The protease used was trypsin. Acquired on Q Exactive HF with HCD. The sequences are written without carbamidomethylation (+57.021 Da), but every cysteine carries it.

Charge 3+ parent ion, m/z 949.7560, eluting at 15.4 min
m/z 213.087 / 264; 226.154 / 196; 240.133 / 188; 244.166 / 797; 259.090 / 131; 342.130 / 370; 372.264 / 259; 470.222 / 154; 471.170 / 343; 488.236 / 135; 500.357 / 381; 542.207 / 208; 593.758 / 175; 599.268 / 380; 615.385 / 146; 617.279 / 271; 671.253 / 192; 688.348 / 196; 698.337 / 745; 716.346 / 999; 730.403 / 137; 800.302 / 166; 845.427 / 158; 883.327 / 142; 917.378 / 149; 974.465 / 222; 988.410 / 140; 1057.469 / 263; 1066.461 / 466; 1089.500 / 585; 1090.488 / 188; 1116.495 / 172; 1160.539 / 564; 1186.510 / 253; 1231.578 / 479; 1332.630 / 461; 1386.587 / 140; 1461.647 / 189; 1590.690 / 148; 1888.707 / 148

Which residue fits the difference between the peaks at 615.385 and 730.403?
Gap of 115.018 observed, consistent with residue mass 115.027 for aspartate (D).

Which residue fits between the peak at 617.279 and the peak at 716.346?
Gap of 99.067 observed, consistent with residue mass 99.068 for valine (V).

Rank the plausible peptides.
ETEKEVPDEEAEETAADEDDDKKPK
ID confidence: confident
Alternative assignments: none in contention

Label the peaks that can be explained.
213.087 b2-18 | 226.154 y2-18 | 244.166 y2 | 259.090 internal EE | 342.130 b3-18 | 372.264 y3 | 470.222 b4-18 | 471.170 internal PDEE | 488.236 b4 | 500.357 y4 | 542.207 internal PDEEA | 593.758 b10^2 | 599.268 b5-18 | 615.385 y5 | 617.279 b5 | 671.253 internal PDEEAE | 688.348 a6 | 698.337 b6-18 | 716.346 b6 | 730.403 y6 | 845.427 y7 | 974.465 y8 | 1057.469 b9 | 1066.461 y19^2 | 1089.500 y9 | 1160.539 y10 | 1186.510 b10 | 1231.578 y11 | 1332.630 y12 | 1386.587 b12 | 1461.647 y13 | 1590.690 y14

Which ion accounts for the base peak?
mz=716.346; ion=b6; description=the first 6 residues (ETEKEV), charge 1+